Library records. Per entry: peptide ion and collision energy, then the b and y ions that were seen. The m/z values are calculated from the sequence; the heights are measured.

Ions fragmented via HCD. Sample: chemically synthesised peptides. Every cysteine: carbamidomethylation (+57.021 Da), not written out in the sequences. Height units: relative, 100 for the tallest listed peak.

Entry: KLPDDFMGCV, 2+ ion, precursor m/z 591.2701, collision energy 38
118.086 84 y1
242.186 42 b2
278.117 100 y2
335.138 10 y3
454.266 10 b4
466.179 6 y4
569.293 52 b5
716.361 87 b6
847.402 16 b7
904.423 19 b8
1064.454 3 b9

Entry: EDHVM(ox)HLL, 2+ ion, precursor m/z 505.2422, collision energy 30
132.102 10 y1
245.186 50 y2
382.136 37 b3
382.245 19 y3
383.153 100 b6 2+
383.207 64 y6 2+
439.695 79 b7 2+
440.721 16 y7 2+
481.204 16 b4
529.280 22 y4
628.240 24 b5
628.349 24 y5
765.298 94 b6
878.383 6 b7

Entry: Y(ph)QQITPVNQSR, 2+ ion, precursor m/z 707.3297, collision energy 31
262.151 4 y2
350.690 3 y6 2+
372.096 44 b2
390.210 3 y3
401.214 1 y7 2+
500.154 28 b3
504.252 10 y4
603.321 1 y5
613.238 7 b4
700.374 100 y6
714.286 5 b5
801.421 77 y7
914.505 33 y8
1042.564 31 y9

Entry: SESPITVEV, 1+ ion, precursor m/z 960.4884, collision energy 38
118.086 6 y1
217.082 100 b2
247.129 17 y2
304.114 88 b3
401.167 31 b4
514.251 10 b5
615.298 8 b6